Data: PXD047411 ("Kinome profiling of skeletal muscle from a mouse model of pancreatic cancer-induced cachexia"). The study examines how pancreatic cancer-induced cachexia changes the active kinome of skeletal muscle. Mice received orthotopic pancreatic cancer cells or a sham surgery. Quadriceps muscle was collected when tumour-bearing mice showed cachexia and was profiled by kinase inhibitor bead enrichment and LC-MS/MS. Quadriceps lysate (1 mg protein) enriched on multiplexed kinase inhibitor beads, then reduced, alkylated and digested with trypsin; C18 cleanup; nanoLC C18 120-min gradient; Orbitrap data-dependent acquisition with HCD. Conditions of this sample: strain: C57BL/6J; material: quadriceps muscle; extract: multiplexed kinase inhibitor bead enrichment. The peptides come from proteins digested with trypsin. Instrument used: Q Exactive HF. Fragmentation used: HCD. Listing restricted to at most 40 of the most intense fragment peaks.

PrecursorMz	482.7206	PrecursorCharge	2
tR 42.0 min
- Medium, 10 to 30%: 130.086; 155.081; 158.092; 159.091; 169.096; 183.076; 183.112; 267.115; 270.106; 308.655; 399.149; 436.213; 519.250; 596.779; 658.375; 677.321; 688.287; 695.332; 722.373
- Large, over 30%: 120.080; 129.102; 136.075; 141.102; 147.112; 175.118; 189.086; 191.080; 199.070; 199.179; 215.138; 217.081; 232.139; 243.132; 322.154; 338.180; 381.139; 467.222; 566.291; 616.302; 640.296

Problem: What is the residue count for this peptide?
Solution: Number of residues: 8.

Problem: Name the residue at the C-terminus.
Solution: R, arginine.

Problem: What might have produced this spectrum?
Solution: (pyro)-QASEVEYR
Conf.: near certain, 99%

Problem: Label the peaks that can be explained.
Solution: 175.118 is y1 | 338.180 is y2 | 467.222 is y3 | 566.291 is y4 | 695.332 is y5 | 183.076 is b2 | 270.106 is b3 | 399.149 is b4 | 158.092 is y1-NH3 | 677.321 is y5-H2O | 381.139 is b4-H2O | 155.081 is a2 | 136.075 is Y immonium

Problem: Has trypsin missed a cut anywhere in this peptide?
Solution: It has none.

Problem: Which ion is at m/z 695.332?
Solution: That's y5 at m/z 695.332, in other words the last 5 residues (EVEYR), charge 1+.